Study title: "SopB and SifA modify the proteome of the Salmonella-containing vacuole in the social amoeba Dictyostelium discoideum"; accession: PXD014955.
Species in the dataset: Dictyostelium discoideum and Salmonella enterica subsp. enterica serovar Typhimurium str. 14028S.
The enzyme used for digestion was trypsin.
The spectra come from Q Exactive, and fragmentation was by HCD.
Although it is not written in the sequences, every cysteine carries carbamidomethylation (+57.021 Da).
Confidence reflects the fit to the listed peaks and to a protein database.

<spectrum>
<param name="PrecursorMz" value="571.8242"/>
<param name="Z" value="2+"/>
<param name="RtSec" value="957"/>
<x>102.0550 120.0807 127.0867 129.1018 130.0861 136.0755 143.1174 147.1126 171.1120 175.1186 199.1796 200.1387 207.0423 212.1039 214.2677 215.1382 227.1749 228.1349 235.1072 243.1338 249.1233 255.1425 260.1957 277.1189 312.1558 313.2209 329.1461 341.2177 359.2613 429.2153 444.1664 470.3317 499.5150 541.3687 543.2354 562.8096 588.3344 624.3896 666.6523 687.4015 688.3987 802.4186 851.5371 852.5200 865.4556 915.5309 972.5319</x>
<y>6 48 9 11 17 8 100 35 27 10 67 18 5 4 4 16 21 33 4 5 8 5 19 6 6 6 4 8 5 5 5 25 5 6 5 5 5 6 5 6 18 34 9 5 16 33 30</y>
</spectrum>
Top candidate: GLGIDVNDVIK (0.99)
Chemical formula: C50H87N13O17; Calculated monoisotopic mass: 1141.6343 Da; Share of listed intensity explained: 48%; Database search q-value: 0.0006; Protein match: Catalase-A (catA, O77229); Residues: 479-489; Organism: Dictyostelium discoideum; Measured neutral mass: 1141.634 Da
Peaks accounted for: 129.1018 y1-18, 130.0861 y1-17, 143.1174 a2, 147.1126 y1, 171.1120 b2, 200.1387 a3, 228.1349 b3, 260.1957 y2, 313.2209 a4, 329.1461 DVN internal, 341.2177 b4, 359.2613 y3, 588.3344 y5, 687.4015 y6, 802.4186 y7, 972.5319 y9